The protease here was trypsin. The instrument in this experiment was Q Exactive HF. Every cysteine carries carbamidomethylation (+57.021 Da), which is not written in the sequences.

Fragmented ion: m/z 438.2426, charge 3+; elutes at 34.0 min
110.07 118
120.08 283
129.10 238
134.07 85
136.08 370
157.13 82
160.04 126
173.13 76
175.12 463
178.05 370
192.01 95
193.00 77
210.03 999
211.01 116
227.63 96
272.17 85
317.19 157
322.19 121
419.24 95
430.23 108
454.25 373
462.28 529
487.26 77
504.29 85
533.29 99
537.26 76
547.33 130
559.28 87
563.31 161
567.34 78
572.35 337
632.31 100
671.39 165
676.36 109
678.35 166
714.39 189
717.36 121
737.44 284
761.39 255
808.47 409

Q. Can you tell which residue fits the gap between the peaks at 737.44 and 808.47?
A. The difference is 71.03, which corresponds to alanine (A), residue mass 71.04.

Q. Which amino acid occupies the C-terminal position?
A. R (arginine).

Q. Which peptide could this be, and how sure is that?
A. FNDKAGLLHAAR
How sure: near certain
Other contenders: none

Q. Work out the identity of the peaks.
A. 110.07 (imm H) | 120.08 (imm F) | 175.12 (y1) | 227.63 (y4^2) | 317.19 (y3) | 322.19 (internal-LHA) | 430.23 (b8^2) | 454.25 (y4) | 567.34 (y5) | 737.44 (y7) | 808.47 (y8)